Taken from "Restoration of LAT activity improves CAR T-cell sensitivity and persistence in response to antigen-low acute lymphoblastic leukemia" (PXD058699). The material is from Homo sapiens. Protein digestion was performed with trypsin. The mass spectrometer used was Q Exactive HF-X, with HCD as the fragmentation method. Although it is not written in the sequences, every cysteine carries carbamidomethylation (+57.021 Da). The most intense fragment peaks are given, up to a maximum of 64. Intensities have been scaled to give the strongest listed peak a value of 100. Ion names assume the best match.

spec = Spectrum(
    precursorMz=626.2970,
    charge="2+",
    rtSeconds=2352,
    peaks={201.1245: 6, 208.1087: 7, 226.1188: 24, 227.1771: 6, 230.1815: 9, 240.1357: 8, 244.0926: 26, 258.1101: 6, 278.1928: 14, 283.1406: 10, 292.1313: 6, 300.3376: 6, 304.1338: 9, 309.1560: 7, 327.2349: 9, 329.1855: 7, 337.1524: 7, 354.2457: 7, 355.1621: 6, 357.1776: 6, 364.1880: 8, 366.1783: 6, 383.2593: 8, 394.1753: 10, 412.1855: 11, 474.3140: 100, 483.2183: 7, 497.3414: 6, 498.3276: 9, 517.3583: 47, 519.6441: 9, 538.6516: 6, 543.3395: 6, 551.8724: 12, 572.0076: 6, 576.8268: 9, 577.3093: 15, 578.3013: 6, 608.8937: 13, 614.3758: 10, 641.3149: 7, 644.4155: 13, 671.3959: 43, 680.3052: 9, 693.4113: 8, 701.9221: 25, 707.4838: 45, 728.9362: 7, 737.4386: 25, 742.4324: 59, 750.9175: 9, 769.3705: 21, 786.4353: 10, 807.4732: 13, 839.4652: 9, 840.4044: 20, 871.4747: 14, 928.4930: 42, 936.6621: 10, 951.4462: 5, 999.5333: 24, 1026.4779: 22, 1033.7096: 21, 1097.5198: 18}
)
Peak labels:
474.31 → y4+
742.43 → y8-H3PO4+
671.40 → y7-H3PO4+
928.49 → y10-H3PO4+
999.53 → y11-H3PO4+
226.12 → b3+
1026.48 → y10+
769.37 → y7+
840.40 → y8+
1097.52 → y11+
577.31 → p-H3PO4++
871.47 → y9-H3PO4+
412.19 → b5+
614.38 → y6-H3PO4+
283.14 → b4+
394.18 → b5-H2O+
680.31 → b9-H3PO4+
641.31 → y5+
208.11 → b3-H2O+
483.22 → b6+
355.16 → PAGE internal
258.11 → AGE internal
543.34 → y5-H3PO4+
951.45 → y9-H2O+
Rank 1: GPAGEAGAS(+79.97)PPVR(+6.02)
Reliability: 99%
Theoretical neutral mass: 1250.5752 Da
Mass error: +3.4 ppm
Intensity explained: 51%
Cleavages seen: 7 of 12
Protein match: Beta-2-syntrophin (SNTB2, Q13425)
Position in protein: 102-114
Protein's organism: Homo sapiens
Observed mass: 1250.579 Da